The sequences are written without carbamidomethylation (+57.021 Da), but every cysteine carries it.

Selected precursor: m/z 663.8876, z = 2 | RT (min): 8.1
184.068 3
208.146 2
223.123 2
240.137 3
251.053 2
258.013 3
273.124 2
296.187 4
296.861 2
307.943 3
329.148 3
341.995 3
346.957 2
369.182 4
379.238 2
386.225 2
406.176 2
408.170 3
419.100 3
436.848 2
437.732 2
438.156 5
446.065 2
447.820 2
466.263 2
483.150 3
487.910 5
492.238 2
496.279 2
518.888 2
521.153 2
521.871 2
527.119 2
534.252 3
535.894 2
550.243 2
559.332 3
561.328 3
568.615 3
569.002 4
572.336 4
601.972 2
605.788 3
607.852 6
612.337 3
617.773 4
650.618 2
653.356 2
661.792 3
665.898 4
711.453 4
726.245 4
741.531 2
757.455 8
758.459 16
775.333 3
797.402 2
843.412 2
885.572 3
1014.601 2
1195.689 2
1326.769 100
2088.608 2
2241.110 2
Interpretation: LAQEKPVVTSVR (0.90)
Mods: none; Calculated mass: 1325.7667 Da; Precursor mass error: -4.6 ppm; Matched intensity: 40%; Backbone bonds with an ion: 3 of 11; Protein: Proteinase IV homolog (edp, Q9HRN3); Protein's organism: Halobacterium salinarum
Annotation:
y7++	379.238
y5	561.328
y7	757.455
y9	1014.601
y11-H2O	1195.689
prec	1326.769

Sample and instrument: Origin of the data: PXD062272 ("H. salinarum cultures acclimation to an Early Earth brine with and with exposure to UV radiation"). Derived from Halobacterium salinarum NRC-1. Conditions of this sample: strain: NRC-1; material: cell envelope extract; extract: cell envelope proteins, tryptic digest. Proteins were subjected to digestion with trypsin. Tandem mass spectra were obtained on maXis.